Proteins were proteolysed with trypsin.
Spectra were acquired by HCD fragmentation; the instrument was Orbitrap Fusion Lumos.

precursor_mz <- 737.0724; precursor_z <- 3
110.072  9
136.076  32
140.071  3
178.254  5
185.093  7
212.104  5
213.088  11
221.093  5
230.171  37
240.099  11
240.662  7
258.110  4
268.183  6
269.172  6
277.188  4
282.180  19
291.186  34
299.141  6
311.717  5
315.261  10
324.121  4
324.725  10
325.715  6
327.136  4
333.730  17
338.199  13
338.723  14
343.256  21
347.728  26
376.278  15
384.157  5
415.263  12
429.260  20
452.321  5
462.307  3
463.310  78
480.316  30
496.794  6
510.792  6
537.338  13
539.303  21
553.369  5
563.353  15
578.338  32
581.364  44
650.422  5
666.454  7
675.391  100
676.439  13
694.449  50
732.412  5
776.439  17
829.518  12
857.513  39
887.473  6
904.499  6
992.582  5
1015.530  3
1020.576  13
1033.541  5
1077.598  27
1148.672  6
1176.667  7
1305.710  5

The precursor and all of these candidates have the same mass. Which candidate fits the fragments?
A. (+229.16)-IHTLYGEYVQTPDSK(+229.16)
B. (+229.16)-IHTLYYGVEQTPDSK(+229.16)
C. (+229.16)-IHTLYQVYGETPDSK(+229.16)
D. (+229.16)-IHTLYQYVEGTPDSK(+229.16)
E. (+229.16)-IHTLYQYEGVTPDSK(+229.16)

The answer is B. How many b and y ions does each candidate match? 17 for A, 23 for B, 15 for C, 15 for D and 15 for E.

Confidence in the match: 99%
Peak assignments: y4 (675.391); y2 (463.310); b4 (694.449); b3 (581.364); b5 (857.513); intact tag (230.171); b3^2+ (291.186); immonium Y (136.076); y3 (578.338); b2 (480.316); b7 (1077.598); b4^2+ (347.728); b7^2+ (539.303); b1 (343.256); b5^2+ (429.260); b3-H2O^2+ (282.180); y5 (776.439); b3-H2O (563.353); y1 (376.278); b4-H2O^2+ (338.723); b6 (1020.576); y4^2+ (338.199); b4-H2O (676.439); a5 (829.518); int. PD (213.088); int. EQ-H2O (240.099); a1 (315.261); immonium H (110.072); a4 (666.454); b2^2+ (240.662); int. PD-CO (185.093); b8 (1176.667); y6-NH3 (887.473); int. YY-CO (299.141); b6^2+ (510.792); a8 (1148.672); y6 (904.499); a3 (553.369); y7 (1033.541); int. YG (221.093); a2 (452.321); a6 (992.582); int. YYG (384.157); b9 (1305.710); int. YY (327.136); int. EQ (258.110); y7-H2O (1015.530); b2-H2O (462.307)